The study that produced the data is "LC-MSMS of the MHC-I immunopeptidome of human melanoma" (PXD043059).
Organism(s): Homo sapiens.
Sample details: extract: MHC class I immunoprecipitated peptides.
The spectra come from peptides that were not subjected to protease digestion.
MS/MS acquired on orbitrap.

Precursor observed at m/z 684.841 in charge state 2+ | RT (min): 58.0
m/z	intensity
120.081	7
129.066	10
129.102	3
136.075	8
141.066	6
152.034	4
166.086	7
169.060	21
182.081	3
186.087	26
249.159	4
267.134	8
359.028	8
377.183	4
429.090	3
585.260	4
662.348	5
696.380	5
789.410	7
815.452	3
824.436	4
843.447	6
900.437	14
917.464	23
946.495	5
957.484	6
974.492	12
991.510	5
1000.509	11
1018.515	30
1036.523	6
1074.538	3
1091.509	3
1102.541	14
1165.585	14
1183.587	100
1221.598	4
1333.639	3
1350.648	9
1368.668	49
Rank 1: GQPERKFMQTF (confidence 0.99)
Modified residues: none; Elemental formula: C61H93N17O17S; Theoretical neutral mass: 1367.6656 Da; Backbone bonds with an ion: 7 of 10; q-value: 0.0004; From protein: Ras GTPase-activating protein-binding protein 2 (G3BP2, Q9UN86); Protein positions: 102-112; Protein's organism: Homo sapiens; Neutral mass: 1367.667 Da
Fragment annotation:
120.081	imm(F)
166.086	y1
169.060	b2-NH3
186.087	b2
267.134	y2
377.183	y3-H2O
696.380	b6
789.410	int(PERKFM)
815.452	a7
843.447	b7
946.495	a8
957.484	y7
974.492	b8
1102.541	b9
1165.585	y9-H2O
1183.587	y9
1368.668	prec